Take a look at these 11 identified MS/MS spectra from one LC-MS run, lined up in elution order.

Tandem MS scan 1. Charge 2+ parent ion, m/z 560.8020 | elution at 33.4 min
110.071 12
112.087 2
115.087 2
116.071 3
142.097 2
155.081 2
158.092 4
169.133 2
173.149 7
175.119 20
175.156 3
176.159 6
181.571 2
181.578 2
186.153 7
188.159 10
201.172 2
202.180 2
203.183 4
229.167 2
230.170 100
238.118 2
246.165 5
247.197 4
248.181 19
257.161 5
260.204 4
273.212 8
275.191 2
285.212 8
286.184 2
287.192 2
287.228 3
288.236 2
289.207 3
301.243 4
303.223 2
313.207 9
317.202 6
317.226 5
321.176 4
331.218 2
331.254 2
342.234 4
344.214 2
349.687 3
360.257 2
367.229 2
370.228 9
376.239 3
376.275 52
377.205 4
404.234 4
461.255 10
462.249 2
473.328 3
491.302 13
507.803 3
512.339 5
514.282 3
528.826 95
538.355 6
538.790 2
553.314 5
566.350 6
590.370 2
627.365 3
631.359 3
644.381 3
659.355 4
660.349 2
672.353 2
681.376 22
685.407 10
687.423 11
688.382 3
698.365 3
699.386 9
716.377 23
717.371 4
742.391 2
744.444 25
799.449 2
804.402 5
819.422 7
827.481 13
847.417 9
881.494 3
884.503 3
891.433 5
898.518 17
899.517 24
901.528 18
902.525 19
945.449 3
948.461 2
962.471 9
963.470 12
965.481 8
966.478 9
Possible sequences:
* (tmt)-SSGPTGMVR (90%)
Molecular formula: C43[13C]4H82N13[15N]O15S
Calculated monoisotopic mass: 1119.5909 Da
Precursor mass error: -1.3 ppm
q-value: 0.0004
Source protein: APC membrane recruitment protein 2 (Amer2, Q8CCJ4)
Protein positions: 89-97
Assignments: y_1 175.119, y_4 462.249, y_6 660.349, y_7 717.371, y_8 804.402, b_1 317.202, b_2 404.234, b_3 461.255, b_5 659.355, b_6 716.377, b_7 847.417, y_1-NH3 158.092, y_2-NH3 257.161, b_6-H2O 698.365, a_1 289.207, a_2 376.239, a_5 631.359, a_6 688.382, a_7 819.422, imm(R-NH3) 112.087, tag ion 230.170

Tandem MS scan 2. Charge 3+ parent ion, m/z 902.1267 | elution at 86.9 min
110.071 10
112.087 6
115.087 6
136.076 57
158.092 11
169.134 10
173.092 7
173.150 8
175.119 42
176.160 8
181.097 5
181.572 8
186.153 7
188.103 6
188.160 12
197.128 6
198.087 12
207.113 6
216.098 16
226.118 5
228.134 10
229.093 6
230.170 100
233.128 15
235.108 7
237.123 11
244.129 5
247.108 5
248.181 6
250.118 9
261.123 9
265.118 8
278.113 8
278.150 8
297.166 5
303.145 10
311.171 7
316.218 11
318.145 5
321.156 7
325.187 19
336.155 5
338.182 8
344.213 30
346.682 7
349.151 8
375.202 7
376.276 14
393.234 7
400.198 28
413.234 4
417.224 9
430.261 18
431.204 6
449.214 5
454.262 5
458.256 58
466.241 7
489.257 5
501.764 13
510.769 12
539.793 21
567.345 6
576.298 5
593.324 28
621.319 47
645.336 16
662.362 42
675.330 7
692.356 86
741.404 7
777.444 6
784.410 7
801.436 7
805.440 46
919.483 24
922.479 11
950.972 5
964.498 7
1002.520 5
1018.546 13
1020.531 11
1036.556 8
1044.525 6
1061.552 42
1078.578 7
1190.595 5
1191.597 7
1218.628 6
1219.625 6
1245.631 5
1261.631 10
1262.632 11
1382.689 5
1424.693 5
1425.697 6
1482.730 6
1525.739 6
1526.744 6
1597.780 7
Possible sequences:
* (tmt)-NNYALNTAATYAEPYRPVQYR (99%)
Molecular formula: C119[13C]4H183N32[15N]O36
Calculated monoisotopic mass: 2703.3608 Da
Precursor mass error: -0.9 ppm
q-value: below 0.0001
Source protein: Plakophilin-4 (Pkp4, Q68FH0)
Protein positions: 467-487
Assignments: y_1 175.119, y_2 338.182, y_3 466.241, y_5 662.362, y_8 1078.578, y_8(2+) 539.793, b_1 344.213, b_2 458.256, b_3 621.319, b_4 692.356, b_5 805.440, b_6 919.483, b_7 1020.531, y_1-NH3 158.092, y_2-NH3 321.156, y_3-NH3 449.214, y_5-NH3 645.336, y_6-NH3 801.436, y_7-NH3 964.498, y_8-NH3 1061.552, y_9-NH3 1190.595, y_10-NH3 1261.631, y_11-NH3 1424.693, y_12-NH3 1525.739, b_4-NH3 675.330, b_7-H2O 1002.520, a_1 316.218, a_2 430.261, a_3 593.324, a_5 777.444, int. PV-CO 169.134, int. TA 173.092, int. NT-CO 188.103, int. PV 197.128, int. NT-H2O 198.087, int. YA-CO 207.113, int. NT 216.098, int. TAA-H2O 226.118, int. LN 228.134, int. PY-CO 233.128, int. YA 235.108, int. TY-CO 237.123, int. TAA 244.129, int. TY-H2O 247.108, int. NY-CO 250.118, int. PY 261.123, int. TY 265.118, int. NY 278.113, int. ATY-H2O 318.145, int. PVQ 325.187, int. ATY 336.155, int. NYA 349.151, int. PYR 417.224, int. PYRPVQ 741.404, imm(R-NH3) 112.087, imm(Y) 136.076, tag ion 230.170, y_9-NH3+i 1191.597, y_10-NH3+i 1262.632, y_11-NH3+i 1425.697, y_12-NH3+i 1526.744

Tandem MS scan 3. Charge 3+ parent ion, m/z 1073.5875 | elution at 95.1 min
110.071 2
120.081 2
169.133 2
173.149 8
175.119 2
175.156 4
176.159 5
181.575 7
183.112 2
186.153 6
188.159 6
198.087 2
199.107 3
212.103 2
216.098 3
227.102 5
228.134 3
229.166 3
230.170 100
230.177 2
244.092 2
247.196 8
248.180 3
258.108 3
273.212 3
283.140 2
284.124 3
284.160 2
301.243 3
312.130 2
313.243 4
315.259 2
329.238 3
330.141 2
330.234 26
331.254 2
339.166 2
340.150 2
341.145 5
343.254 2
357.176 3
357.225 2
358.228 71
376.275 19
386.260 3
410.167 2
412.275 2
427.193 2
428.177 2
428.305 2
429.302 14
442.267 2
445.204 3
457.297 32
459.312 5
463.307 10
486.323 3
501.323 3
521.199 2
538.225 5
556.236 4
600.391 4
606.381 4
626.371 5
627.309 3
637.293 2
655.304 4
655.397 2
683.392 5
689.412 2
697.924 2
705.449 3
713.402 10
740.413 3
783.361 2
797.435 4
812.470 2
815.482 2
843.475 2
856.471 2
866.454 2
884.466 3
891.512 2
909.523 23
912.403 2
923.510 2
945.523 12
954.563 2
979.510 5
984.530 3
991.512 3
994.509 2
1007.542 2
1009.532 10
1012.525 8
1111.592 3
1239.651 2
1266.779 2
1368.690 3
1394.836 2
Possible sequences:
* (tmt)-QVPEGGSQVQEVLEDQK(tmt)PVSYSK(tmt) (99%)
Molecular formula: C133[13C]12H235N32[15N]3O46
Calculated monoisotopic mass: 3217.7439 Da
Precursor mass error: -1.0 ppm
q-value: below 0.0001
Source protein: NADH dehydrogenase (Ubiquinone) flavoprotein 3 (Ndufv3, Q91WP8)
Protein positions: 356-378
Assignments: y_1 376.275, y_2 463.307, y_3 626.371, y_4 713.402, y_5 812.470, y_6 909.523, y_7 1266.779, y_8 1394.836, y_8(2+) 697.924, b_1 358.228, b_2 457.297, b_4 683.392, b_5 740.413, b_6 797.435, b_7 884.466, b_8 1012.525, b_9 1111.592, b_10 1239.651, b_11 1368.690, y_6-H2O 891.512, y_8-NH3(2+) 689.412, b_7-H2O 866.454, b_8-H2O 994.509, a_1 330.234, a_2 429.302, a_4 655.397, a_7 856.471, a_8 984.530, int. SQ-H2O 198.087, int. PE-CO 199.107, int. SQ 216.098, int. PE 227.102, int. QV 228.134, int. DQ 244.092, int. QE 258.108, int. PEG 284.124, int. PVS 284.160, int. GGSQ 330.141, int. VQE-H2O 339.166, int. PEGG 341.145, int. VQE 357.176, int. PEGGS 428.177, int. QK(tmt) 486.323, int. PEGGSQ 556.236, tag ion 230.170

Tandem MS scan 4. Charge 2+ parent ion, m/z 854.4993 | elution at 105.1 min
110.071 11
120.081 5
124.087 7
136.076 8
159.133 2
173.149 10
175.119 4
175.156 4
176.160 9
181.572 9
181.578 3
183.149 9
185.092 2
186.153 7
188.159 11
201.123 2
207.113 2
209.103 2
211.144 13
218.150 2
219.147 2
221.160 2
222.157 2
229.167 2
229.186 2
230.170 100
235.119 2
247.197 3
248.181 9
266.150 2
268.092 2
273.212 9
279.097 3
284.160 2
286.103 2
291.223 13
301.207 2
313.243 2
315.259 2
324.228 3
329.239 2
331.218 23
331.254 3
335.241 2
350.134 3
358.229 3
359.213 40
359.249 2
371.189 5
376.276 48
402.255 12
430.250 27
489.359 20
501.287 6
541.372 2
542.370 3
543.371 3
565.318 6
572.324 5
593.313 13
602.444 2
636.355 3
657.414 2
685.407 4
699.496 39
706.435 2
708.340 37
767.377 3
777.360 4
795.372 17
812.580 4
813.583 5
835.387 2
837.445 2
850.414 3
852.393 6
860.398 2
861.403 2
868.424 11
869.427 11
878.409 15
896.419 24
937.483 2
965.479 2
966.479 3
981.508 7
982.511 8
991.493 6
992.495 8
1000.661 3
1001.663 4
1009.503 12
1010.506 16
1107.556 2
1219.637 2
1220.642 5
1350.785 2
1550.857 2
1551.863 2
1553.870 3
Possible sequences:
* (tmt)-EAYDSTLPLIK(tmt) (99%)
Molecular formula: C73[13C]8H132N14[15N]2O23
Calculated monoisotopic mass: 1706.9860 Da
Precursor mass error: -1.2 ppm
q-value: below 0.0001
Source protein: Serine/threonine-protein kinase MRCK alpha (Cdc42bpa, Q3UU96)
Protein positions: 1205-1215
Assignments: y_1 376.276, y_2 489.359, y_3 602.444, y_4 699.496, y_5 812.580, y_7 1000.661, b_1 359.213, b_2 430.250, b_3 593.313, b_4 708.340, b_5 795.372, b_6 896.419, b_7 1009.503, b_9 1219.637, y_1-NH3 359.249, b_5-H2O 777.360, b_6-H2O 878.409, b_7-H2O 991.493, a_1 331.218, a_2 402.255, a_3 565.318, a_5 767.377, a_6 868.424, a_7 981.508, int. LP-CO 183.149, int. LP 211.144, int. YD 279.097, int. LPL 324.228, int. AYD 350.134, imm(Y) 136.076, tag ion 230.170, a_6+i 869.427, y_7+i 1001.663

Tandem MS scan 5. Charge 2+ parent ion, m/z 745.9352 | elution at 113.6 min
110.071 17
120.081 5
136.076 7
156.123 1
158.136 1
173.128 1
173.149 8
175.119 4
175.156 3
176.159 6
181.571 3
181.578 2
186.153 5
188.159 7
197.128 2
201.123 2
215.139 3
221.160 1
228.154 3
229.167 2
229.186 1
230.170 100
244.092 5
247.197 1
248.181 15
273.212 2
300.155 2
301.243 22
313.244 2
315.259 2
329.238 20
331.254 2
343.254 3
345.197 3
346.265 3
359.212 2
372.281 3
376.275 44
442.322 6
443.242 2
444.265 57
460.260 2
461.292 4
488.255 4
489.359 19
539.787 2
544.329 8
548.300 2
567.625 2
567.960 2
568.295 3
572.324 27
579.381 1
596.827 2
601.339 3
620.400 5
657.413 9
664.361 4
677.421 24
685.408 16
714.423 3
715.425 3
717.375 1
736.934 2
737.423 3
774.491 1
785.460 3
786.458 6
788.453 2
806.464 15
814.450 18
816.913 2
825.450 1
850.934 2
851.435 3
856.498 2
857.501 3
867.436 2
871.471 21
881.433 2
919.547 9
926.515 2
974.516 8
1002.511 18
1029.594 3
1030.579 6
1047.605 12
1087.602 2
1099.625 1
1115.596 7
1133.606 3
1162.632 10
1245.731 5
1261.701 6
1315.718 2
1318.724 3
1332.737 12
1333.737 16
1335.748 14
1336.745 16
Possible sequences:
* (tmt)-VDQLEGMLK(tmt) (99%)
Molecular formula: C60[13C]8H117N13[15N]2O19S
Calculated monoisotopic mass: 1489.8580 Da
Precursor mass error: -1.4 ppm
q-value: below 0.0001
Source protein: Signal-induced proliferation-associated 1-like protein 1 (Sipa1l1, Q8C0T5)
Protein positions: 1719-1727
Assignments: y_1 376.275, y_2 489.359, y_3 620.400, y_4 677.421, y_5 806.464, y_6 919.547, y_7 1047.605, y_8 1162.632, b_1 329.238, b_2 444.265, b_3 572.324, b_4 685.408, b_5 814.450, b_6 871.471, b_7 1002.511, b_8 1115.596, y_5-H2O 788.453, y_7-H2O 1029.594, y_7-NH3 1030.579, a_1 301.243, a_3 544.329, a_4 657.413, a_5 786.458, a_7 974.516, a_8 1087.602, parent-H2O(2+) 736.934, parent-NH3(2+) 737.423, int. DQ 244.092, int. LEG 300.155, tag ion 230.170

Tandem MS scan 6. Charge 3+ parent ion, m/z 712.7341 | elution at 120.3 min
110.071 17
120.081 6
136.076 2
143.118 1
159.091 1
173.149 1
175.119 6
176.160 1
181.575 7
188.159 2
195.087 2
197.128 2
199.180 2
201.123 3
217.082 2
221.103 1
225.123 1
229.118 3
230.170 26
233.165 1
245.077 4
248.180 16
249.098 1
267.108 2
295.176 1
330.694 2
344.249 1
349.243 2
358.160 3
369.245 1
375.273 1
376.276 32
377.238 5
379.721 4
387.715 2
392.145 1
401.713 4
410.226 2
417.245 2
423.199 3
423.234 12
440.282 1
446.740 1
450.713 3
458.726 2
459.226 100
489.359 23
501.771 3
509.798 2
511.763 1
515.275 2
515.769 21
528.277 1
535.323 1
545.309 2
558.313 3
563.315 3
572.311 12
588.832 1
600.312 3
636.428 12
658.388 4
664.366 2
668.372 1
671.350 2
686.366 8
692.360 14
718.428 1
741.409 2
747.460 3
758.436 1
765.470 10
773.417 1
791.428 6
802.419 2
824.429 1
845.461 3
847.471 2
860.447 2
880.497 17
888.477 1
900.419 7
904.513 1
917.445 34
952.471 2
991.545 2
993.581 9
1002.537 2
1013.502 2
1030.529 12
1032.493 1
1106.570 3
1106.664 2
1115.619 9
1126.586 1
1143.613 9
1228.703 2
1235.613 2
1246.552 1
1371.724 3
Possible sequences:
* (tmt)-RAC(cam)ANDLLIDEFLK(tmt) (99%)
Molecular formula: C89[13C]8H160N22[15N]2O27S
Calculated monoisotopic mass: 2135.1815 Da
Precursor mass error: -0.5 ppm
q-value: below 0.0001
Source protein: Mitogen-activated protein kinase kinase kinase 5 (Map3k5, O35099)
Protein positions: 933-946
Assignments: y_1 376.276, y_2 489.359, y_3 636.428, y_4 765.470, y_5 880.497, y_6 993.581, y_7 1106.664, b_5 802.419, b_5(2+) 401.713, b_6 917.445, b_6(2+) 459.226, b_7 1030.529, b_7(2+) 515.769, b_8 1143.613, b_8(2+) 572.311, b_10 1371.724, b_10(2+) 686.366, b_12(2+) 824.429, y_4-H2O 747.460, b_2-NH3 440.282, b_3-NH3 600.312, b_4-NH3 671.350, b_6-NH3 900.419, b_6-NH3(2+) 450.713, b_7-NH3 1013.502, b_8-NH3 1126.586, a_7 1002.537, a_8 1115.619, int. DL-CO 201.123, int. DE-CO 217.082, int. DL 229.118, int. DE 245.077, int. IDE 358.160, int. DEF 392.145, imm(F) 120.081, tag ion 230.170

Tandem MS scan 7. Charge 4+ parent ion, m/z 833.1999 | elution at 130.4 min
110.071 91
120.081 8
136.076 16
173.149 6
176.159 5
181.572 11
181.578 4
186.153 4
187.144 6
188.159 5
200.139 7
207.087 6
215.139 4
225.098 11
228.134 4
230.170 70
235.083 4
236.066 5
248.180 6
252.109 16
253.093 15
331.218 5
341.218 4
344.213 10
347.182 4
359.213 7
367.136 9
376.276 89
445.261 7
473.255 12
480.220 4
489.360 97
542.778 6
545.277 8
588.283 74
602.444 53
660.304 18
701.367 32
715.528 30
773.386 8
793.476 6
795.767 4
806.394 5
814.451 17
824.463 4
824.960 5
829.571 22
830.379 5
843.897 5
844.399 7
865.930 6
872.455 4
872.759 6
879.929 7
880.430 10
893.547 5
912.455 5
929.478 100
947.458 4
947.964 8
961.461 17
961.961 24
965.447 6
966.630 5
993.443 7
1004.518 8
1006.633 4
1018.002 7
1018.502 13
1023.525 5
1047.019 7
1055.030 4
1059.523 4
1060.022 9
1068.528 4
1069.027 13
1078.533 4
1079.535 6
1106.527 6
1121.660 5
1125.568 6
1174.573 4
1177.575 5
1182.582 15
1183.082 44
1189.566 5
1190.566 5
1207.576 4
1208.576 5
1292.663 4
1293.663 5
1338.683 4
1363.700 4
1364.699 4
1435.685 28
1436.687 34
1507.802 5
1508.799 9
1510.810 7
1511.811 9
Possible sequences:
* (tmt)-NEDIIDPAEDRNFYITIDHNLIIK(tmt) (99%)
Molecular formula: C144[13C]8H239N35[15N]2O46
Calculated monoisotopic mass: 3328.7709 Da
Precursor mass error: -0.1 ppm
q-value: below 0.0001
Source protein: Netrin receptor UNC5C (Unc5c, O08747)
Protein positions: 204-227
Assignments: y_1 376.276, y_2 489.360, y_3 602.444, y_4 715.528, y_5 829.571, y_6 966.630, b_1 344.213, b_2 473.255, b_3 588.283, b_4 701.367, b_5 814.451, b_6 929.478, b_12(2+) 806.394, b_13(2+) 879.929, b_14(2+) 961.461, b_15(2+) 1018.002, b_16(2+) 1068.528, b_18(2+) 1182.582, b_6-NH3 912.455, b_16-H2O(2+) 1059.523, b_16-NH3(2+) 1060.022, a_2 445.261, int. IT-CO 187.144, int. NL-CO 200.139, int. IT 215.139, int. DH-CO 225.098, int. NL 228.134, int. HN 252.109, int. DH 253.093, int. NLI 341.218, int. DHN 367.136, int. IDHN 480.220, imm(H) 110.071, imm(F) 120.081, imm(Y) 136.076, tag ion 230.170, b_13(2+)+i 880.430, b_14(2+)+i 961.961, b_15(2+)+i 1018.502

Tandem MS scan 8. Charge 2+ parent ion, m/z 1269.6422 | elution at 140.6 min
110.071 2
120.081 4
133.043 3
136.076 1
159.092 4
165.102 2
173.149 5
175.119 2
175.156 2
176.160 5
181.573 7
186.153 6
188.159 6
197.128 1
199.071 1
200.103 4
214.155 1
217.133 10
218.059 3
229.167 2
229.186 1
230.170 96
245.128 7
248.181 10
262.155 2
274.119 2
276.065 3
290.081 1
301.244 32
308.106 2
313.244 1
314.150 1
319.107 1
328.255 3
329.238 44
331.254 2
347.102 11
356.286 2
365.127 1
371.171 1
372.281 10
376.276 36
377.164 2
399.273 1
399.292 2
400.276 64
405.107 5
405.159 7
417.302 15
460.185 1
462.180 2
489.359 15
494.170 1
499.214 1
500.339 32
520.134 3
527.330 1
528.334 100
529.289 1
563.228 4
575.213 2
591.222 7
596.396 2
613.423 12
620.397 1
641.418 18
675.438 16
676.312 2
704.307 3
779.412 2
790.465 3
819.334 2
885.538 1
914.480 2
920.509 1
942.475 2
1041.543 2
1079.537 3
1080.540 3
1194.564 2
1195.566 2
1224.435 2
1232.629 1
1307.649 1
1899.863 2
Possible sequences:
* (tmt)-VAQIPFC(cam)GEIDC(cam)EDWIK(tmt) (99%)
Molecular formula: C108[13C]8H178N24[15N]2O33S2
Calculated monoisotopic mass: 2537.2700 Da
Precursor mass error: -0.1 ppm
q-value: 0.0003
Source protein: Bifunctional glutamate/proline--tRNA ligase (Eprs1, Q8CGC7)
Protein positions: 1442-1458
Assignments: y_1 376.276, y_2 489.359, y_3 675.438, y_4 790.465, y_6 1079.537, y_7 1194.564, y_8 1307.649, b_1 329.238, b_2 400.276, b_3 528.334, b_4 641.418, b_6 885.538, a_1 301.244, a_2 372.281, a_3 500.339, a_4 613.423, int. AQ 200.103, int. PF-CO 217.133, int. C(cam)G 218.059, int. PF 245.128, int. DC(cam) 276.065, int. C(cam)E 290.081, int. FC(cam) 308.106, int. C(cam)GE 347.102, int. FC(cam)G 365.127, int. DC(cam)E 405.107, int. PFC(cam) 405.159, int. C(cam)GEI 460.185, int. PFC(cam)G 462.180, int. FC(cam)GE 494.170, int. DC(cam)ED 520.134, int. PFC(cam)GE 591.222, int. PFC(cam)GEI 704.307, imm(F) 120.081, imm(C(cam)) 133.043, imm(W) 159.092, tag ion 230.170, y_6+i 1080.540

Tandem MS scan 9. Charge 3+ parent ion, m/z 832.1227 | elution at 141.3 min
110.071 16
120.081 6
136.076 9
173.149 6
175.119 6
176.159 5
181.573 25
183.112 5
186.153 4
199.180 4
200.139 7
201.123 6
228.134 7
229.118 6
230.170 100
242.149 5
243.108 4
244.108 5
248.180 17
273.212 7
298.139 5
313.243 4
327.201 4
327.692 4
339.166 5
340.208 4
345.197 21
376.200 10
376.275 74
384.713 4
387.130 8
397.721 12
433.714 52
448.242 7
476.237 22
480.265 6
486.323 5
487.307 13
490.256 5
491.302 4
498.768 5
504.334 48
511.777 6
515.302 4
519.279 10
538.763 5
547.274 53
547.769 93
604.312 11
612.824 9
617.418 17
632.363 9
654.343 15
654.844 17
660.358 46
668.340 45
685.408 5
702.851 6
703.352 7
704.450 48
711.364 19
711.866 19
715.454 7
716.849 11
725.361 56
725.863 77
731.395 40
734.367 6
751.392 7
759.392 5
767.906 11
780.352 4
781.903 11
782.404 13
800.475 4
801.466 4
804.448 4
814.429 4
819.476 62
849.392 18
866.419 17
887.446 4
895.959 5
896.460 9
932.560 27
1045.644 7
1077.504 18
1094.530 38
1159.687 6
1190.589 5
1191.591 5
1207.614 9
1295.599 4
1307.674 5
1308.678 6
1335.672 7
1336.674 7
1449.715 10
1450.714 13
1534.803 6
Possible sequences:
* (tmt)-SYRDDIDLQNLIDSLQK(tmt) (99%)
Molecular formula: C103[13C]8H182N26[15N]2O36
Calculated monoisotopic mass: 2493.3481 Da
Precursor mass error: -0.7 ppm
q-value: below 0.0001
Source protein: Tetraspanin-14 (Tspan14, Q8QZY6)
Protein positions: 133-149
Assignments: y_1 376.275, y_2 504.334, y_3 617.418, y_4 704.450, y_5 819.476, y_6 932.560, y_7 1045.644, y_8 1159.687, b_2 480.265, b_4 751.392, b_4(2+) 376.200, b_5 866.419, b_5(2+) 433.714, b_6(2+) 490.256, b_7 1094.530, b_7(2+) 547.769, b_8 1207.614, b_8(2+) 604.312, b_9 1335.672, b_9(2+) 668.340, b_10 1449.715, b_10(2+) 725.361, b_11(2+) 781.903, b_13(2+) 895.959, y_2-H2O 486.323, y_2-NH3 487.307, y_5-H2O 801.466, b_4-NH3 734.367, b_5-NH3 849.392, b_7-NH3 1077.504, b_7-H2O(2+) 538.763, b_8-NH3 1190.589, b_10-NH3(2+) 716.849, b_13-NH3(2+) 887.446, a_9 1307.674, int. SL-H2O 183.112, int. NL-CO 200.139, int. SL 201.123, int. NL 228.134, int. DI 229.118, int. LQ 242.149, int. QN 243.108, imm(Y) 136.076, tag ion 230.170, b_10(2+)+i 725.863, b_11(2+)+i 782.404, b_13(2+)+i 896.460, b_8-NH3+i 1191.591, a_9+i 1308.678, b_9+i 1336.674, b_10+i 1450.714

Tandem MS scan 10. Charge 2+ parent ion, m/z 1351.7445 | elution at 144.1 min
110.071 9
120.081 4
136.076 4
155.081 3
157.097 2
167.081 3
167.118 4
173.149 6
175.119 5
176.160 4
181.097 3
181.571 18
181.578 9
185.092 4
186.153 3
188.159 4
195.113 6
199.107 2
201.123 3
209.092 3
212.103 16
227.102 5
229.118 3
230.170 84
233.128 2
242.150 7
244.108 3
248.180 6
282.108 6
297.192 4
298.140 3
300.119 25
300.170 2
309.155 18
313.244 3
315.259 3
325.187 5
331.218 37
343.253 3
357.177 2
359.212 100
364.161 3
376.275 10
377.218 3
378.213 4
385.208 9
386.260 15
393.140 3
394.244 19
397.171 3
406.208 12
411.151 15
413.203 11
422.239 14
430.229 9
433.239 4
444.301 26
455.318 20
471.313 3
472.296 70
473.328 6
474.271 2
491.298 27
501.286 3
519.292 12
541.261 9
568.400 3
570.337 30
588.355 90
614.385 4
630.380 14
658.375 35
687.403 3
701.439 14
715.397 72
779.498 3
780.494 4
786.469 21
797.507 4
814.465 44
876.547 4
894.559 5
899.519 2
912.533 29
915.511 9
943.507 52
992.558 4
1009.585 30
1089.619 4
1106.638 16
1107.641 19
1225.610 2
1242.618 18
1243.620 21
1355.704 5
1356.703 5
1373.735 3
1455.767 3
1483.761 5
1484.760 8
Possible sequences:
* (tmt)-EIWGVEPSDLQIPPPNLPK(tmt)D (99%)
Molecular formula: C119[13C]8H198N26[15N]2O36
Calculated monoisotopic mass: 2701.4733 Da
Precursor mass error: +0.4 ppm
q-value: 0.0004
Source protein: Glycogen phosphorylase, brain form (Pygb, Q8CI94)
Protein positions: 824-843
Assignments: y_2 491.298, y_3 588.355, y_4 701.439, y_6 912.533, y_7 1009.585, y_8 1106.638, b_1 359.212, b_2 472.296, b_3 658.375, b_4 715.397, b_5 814.465, b_6 943.507, b_9 1242.618, b_10 1355.704, b_11 1483.761, y_2-NH3 474.271, y_7-NH3 992.558, y_8-NH3 1089.619, a_1 331.218, a_2 444.301, a_3 630.380, a_4 687.403, a_5 786.469, a_6 915.511, a_11 1455.767, int. GV 157.097, int. PS-H2O 167.081, int. PP-CO 167.118, int. PS 185.092, int. PP 195.113, int. EP-CO 199.107, int. VE-CO 201.123, int. EP-H2O 209.092, int. PN 212.103, int. EP 227.102, int. VE 229.118, int. LQ 242.150, int. WG 244.108, int. PSD-H2O 282.108, int. PSD 300.119, int. IW 300.170, int. PPN 309.155, int. PNL 325.187, int. DLQ 357.177, int. PPPN 406.208, int. VEPS 413.203, int. PPNL 422.239, int. PK(tmt) 455.318, int. PPPNL 519.292, int. PSDLQ 541.261, int. LPK(tmt) 568.400, int. PNLPK(tmt) 779.498, int. PPNLPK(tmt) 876.547, tag ion 230.170, y_8+i 1107.641, b_9+i 1243.620, b_10+i 1356.703, b_11+i 1484.760

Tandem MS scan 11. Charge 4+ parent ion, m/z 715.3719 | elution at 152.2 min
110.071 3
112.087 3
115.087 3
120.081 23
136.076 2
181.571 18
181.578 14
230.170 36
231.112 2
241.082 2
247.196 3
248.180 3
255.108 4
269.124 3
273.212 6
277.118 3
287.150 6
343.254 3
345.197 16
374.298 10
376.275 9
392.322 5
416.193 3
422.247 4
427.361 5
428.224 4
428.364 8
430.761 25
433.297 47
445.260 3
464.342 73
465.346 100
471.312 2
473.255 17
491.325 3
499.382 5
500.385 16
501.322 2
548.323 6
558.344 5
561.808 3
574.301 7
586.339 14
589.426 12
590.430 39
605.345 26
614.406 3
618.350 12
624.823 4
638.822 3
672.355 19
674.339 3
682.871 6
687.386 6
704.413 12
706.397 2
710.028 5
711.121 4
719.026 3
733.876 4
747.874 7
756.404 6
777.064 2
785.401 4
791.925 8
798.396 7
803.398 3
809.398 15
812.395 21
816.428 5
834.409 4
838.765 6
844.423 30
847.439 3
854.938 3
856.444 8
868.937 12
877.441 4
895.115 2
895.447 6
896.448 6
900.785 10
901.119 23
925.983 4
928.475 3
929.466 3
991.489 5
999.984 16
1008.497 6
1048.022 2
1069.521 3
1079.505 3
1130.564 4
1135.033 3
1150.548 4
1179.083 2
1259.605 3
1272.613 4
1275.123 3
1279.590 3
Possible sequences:
* (tmt)-DQLEEFREAFELFDRVGDGK(tmt) (99%)
Molecular formula: C122[13C]8H198N30[15N]2O40
Calculated monoisotopic mass: 2857.4652 Da
Precursor mass error: -2.3 ppm
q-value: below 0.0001
Source protein: Myosin light chain 6B (Myl6b, Q8CI43)
Protein positions: 63-82
Assignments: y_1 376.275, y_2 433.297, y_3 548.323, y_4 605.345, y_5 704.413, y_6(2+) 430.761, y_8(2+) 561.808, y_9(2+) 618.350, y_10(2+) 682.871, y_11(2+) 756.404, y_12(2+) 791.925, y_13(2+) 856.444, y_15(3+) 672.355, y_19(3+) 838.765, b_1 345.197, b_2 473.255, b_3 586.339, b_5 844.423, b_6 991.489, b_7(2+) 574.301, b_8(2+) 638.822, b_9(2+) 674.339, b_10(2+) 747.874, b_11(2+) 812.395, b_12(2+) 868.937, b_14(2+) 999.984, b_15(3+) 719.026, b_18(3+) 809.398, y_5-NH3 687.386, y_6-NH3(2+) 422.247, y_13-H2O(2+) 847.439, y_14-NH3(2+) 925.983, b_7-NH3 1130.564, b_8-NH3 1259.605, b_15-NH3(2+) 1069.521, a_2 445.260, a_3 558.344, a_5 816.428, parent-NH3(4+) 711.121, int. EF 277.118, int. DRVG 428.224, imm(R-NH3) 112.087, imm(F) 120.081, tag ion 230.170

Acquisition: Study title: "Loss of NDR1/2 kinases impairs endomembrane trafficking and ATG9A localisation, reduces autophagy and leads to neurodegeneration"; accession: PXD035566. Organism of origin: Mus musculus. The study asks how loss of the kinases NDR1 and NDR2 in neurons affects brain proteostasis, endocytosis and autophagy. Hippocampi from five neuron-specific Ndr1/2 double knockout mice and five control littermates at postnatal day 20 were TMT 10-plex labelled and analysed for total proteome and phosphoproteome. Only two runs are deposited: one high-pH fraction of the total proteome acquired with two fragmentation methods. Sample details: strain: C57BL/6J background; material: hippocampus; time: postnatal day 20; extract: total proteome (phospho-enrichment flow-through), high-pH reversed-phase fraction; tmt mix: 5 control and 5 Ndr1/2 double knockout hippocampi; fraction: high-pH fraction 4. Digested with trypsin. How were the spectra acquired? On Orbitrap Eclipse, using HCD.